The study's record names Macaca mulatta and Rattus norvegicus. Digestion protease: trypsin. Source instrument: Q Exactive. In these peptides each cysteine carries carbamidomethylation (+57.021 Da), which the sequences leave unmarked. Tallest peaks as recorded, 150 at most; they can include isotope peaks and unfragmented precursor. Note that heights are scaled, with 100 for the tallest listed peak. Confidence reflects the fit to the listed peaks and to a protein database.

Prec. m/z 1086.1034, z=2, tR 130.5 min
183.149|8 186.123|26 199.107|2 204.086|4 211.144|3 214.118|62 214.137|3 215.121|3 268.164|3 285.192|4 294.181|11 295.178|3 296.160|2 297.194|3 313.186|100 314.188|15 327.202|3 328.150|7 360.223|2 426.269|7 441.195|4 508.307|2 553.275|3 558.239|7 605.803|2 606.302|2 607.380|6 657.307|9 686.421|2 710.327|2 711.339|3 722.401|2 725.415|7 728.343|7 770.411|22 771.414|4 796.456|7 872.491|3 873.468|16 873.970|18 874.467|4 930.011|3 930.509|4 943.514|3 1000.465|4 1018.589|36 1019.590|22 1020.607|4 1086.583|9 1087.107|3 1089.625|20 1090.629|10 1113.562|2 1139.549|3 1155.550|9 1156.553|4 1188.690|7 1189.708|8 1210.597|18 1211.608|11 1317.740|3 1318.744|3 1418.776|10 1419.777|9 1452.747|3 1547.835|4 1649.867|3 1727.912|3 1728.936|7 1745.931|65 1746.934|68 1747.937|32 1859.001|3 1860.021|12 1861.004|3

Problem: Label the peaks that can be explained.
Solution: 294.18 y2 +FK, 508.31 y4 +TL, 607.38 y5 +V, 722.40 y6 +D, 1018.59 y9 +PAK, 1089.63 y10 +A, 1188.69 y11 +V, 1317.74 y12 +E, 1418.78 y13 +T, 1547.84 y14 +E, 1745.93 y16 +PT, 873.47 y16 2+, 1859.00 y17 +L, 930.01 y17 2+, 214.12 b2 +NV, 313.19 b3 +V, 426.27 b4 +L, 1727.91 y16-H2O, 295.18 b3-H2O, 296.16 b3-NH3, 1860.02 b18-H2O, 930.51 b18-H2O 2+, 186.12 a2, 285.19 a3, 183.15 internal-LP-CO, 199.11 internal-PT, 211.14 internal-LP, 268.16 internal-VAP, 297.19 internal-PAK, 328.15 internal-PTE, 558.24 internal-PTETE, 657.31 internal-PTETEV, 215.12 b2 isotope, 314.19 b3 isotope, 873.97 y16 2+ isotope, 874.47 y16 2+ 2nd isotope, 1019.59 y9 isotope, 1090.63 y10 isotope, 1318.74 y12 isotope, 1419.78 y13 isotope, 1746.93 y16 isotope, 1747.94 y16 2nd isotope

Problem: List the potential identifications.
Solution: NVVLPTETEVAPAKDVTLFK, almost certain, 99%

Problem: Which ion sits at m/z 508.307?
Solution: The peak at m/z 508.307 is assigned to y4, which represents the last 4 residues (TLFK), charge 1+.

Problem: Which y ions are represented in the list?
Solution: y2, y4, y5, y6, y9, y10, y11, y12, y13, y14, y16 and y17.